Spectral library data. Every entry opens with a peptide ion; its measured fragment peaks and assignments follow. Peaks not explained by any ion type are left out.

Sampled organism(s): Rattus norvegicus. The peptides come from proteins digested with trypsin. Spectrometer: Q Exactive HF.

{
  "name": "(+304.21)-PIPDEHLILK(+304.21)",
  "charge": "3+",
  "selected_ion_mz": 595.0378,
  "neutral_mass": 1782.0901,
  "mzs": [110.071,213.087,223.155,239.114,249.098,251.150,267.109,305.214,342.129,362.183,380.193,451.320,479.188,487.356,515.351,564.404,592.273,677.488,705.357,727.431,790.572,828.478,856.473,927.631,965.538,975.523,993.532,1078.622,1106.616,1191.705,1219.700,1268.753,1783.101],
  "intensities": [100,4,3,2,5,5,13,10,8,2,7,42,5,10,49,54,4,51,3,42,23,9,96,5,21,3,72,6,19,2,5,9,9],
  "ann": ["H immonium","internal PD","internal HL-CO","internal EH-CO","internal EH-H2O","internal HL","internal EH","tag ion","internal PDE","internal EHL-H2O","internal EHL","y1","internal PDEH","a2","b2","y2","internal PDEHL","y3","internal PDEHLI","b4","y4","a5","b5","y5","a6","b6-H2O","b6","a7","b7","a8","b8","y8","parent"]
}
Estimated confidence: very strong, 99%

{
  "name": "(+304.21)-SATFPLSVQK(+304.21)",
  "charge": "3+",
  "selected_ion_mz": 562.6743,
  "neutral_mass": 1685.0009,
  "mzs": [120.081,159.113,183.149,187.108,201.123,211.144,226.164,228.134,280.166,281.679,298.176,305.214,392.247,435.288,451.320,463.283,536.337,546.321,564.331,579.378,639.379,678.447,683.405,693.389,711.400,747.469,748.453,765.480,790.442,808.452,878.563,893.543,921.536,975.616,990.558,1008.569],
  "intensities": [31,8,13,2,1,6,1,1,25,6,7,8,5,1,36,8,3,19,42,38,2,11,18,21,100,1,3,20,2,6,4,2,5,3,11,4],
  "ann": ["F immonium","internal SV-CO","internal PL-CO","internal SV","internal LS","internal PL","y1^2","internal VQ","internal PLS-H2O","y2-NH3^2","internal PLS","tag ion","b1","a2","y1","b2","a3","b3-H2O","b3","y2","y9-NH3^2","y3","a4","b4-H2O","b4","y4-H2O","y4-NH3","y4","b5-H2O","b5","y5","a6","b6","y6","b7-H2O","b7"]
}
Estimated confidence: very strong, 99%